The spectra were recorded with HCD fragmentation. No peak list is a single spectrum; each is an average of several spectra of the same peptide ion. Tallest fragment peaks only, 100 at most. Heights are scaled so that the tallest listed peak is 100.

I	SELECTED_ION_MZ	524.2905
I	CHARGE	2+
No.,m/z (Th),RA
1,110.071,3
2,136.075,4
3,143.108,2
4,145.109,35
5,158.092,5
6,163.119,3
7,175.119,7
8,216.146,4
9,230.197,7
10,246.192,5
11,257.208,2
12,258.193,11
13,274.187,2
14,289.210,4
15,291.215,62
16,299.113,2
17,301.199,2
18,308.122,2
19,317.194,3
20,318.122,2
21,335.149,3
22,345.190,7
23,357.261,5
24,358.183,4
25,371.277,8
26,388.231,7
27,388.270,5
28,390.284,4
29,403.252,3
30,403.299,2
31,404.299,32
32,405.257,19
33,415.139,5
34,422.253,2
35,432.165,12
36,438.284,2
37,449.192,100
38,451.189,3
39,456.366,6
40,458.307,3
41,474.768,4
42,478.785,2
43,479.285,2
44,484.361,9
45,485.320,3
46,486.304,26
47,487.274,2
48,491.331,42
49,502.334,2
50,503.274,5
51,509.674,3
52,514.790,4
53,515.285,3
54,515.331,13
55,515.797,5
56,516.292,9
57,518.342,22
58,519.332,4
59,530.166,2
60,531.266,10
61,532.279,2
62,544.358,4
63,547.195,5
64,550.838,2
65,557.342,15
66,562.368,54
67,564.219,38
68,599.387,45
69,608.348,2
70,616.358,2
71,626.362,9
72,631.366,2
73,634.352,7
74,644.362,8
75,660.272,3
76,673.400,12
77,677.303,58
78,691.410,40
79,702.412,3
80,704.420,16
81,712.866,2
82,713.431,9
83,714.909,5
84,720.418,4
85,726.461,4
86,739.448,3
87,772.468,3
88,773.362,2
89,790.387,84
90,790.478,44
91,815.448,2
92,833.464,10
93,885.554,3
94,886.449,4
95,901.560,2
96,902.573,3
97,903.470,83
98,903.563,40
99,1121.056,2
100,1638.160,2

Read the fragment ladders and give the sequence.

The neutral mass is 1046.566 Da for the 2+ precursor at m/z 524.2905.

y series, C-terminal residue first, counted from water plus a proton (19.018):
y1 175.119: +156.101 = R
y? 335.149: +160.030 = a gap, perhaps C + G
y? 449.192: +114.043 = N
y? 564.219: +115.027 = D
y? 677.303: +113.084 = L/I
y? 790.387: +113.084 = L/I
MH+ minus the last y ion: 257.19 = L/I with the terminal +144.10

We read the b series from the N-terminus, starting from a proton (1.007):
b1 258.193: +257.186 = L/I with the terminal +144.10
b2 371.277: +113.084 = L/I
b3 484.361: +113.084 = L/I
b4 599.387: +115.026 = D
b5 713.431: +114.044 = N
MH+ less water exceeds the last b ion by 316.13, corresponding to a gap of unknown composition

Putting the steps together: (+144.10)-LLLDN[gap 160.030]R. This is not a full sequence. Read L as L or I.

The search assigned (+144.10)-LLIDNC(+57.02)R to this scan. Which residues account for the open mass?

- C(+57.02): calculated 160.031, observed 160.030
The peptide's calculated mass is 1046.566 Da.

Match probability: 99%
Fragment assignments:
145.11 → cleaved tag
158.09 → y1-17
175.12 → y1
230.20 → a1
258.19 → b1
318.12 → y2-17
335.15 → y2
371.28 → b2
432.17 → y3-17
449.19 → y3
456.37 → a3
484.36 → b3
515.29 → precursor-18^2
547.20 → y4-17
564.22 → y4
599.39 → b4
660.27 → y5-17
677.30 → y5
713.43 → b5
773.36 → y6-17
790.39 → y6